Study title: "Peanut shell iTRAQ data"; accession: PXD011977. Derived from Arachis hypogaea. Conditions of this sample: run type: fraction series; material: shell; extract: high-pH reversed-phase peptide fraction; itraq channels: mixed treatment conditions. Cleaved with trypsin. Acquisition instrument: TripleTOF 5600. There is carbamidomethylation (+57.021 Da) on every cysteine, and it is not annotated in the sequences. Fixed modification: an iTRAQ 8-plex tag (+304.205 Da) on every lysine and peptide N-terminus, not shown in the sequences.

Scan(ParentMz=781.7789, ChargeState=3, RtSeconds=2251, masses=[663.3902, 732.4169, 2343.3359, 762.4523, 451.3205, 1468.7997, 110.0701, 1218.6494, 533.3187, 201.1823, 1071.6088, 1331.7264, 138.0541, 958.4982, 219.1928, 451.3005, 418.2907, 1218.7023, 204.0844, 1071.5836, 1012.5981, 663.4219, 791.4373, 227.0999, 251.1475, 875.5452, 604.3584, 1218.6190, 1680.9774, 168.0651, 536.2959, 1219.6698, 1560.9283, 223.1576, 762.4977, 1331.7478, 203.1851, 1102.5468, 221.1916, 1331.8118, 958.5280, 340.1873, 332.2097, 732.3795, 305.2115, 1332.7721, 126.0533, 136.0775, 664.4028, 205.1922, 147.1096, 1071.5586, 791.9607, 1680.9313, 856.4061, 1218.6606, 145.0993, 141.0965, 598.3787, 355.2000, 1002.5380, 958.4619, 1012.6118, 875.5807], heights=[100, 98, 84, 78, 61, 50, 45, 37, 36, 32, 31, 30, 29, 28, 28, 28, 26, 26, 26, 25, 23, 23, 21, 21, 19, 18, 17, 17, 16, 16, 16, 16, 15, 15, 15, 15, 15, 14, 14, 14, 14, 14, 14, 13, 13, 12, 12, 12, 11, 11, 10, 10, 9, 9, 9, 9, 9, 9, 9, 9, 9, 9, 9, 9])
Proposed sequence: LDAQPELFIHIVPDK
Estimated confidence: 0.99
Mods: only the fixed ones | Calculated mass: 2342.3459 Da | Share of listed intensity explained: 53% | Bonds covered: 12 of 14 | Measured neutral mass: 2342.315 Da | Residues whose order the peaks leave open: P5-E6, P13-D14
Assignments: y1 451.32 | y3 663.39 | y4 762.45 | y5 875.55 | y6 1012.61 | b1 418.29 | b2 533.32 | b3 604.36 | b4 732.42 | b6 958.53 | b7 1071.61 | b8 1218.66 | b9 1331.75 | b10 1468.80 | b11^2+ 791.44 | b12 1680.98 | parent 2343.34 | internal PE 227.10 | internal IH 251.15 | internal PEL 340.19 | immonium H 110.07 | intact tag 305.21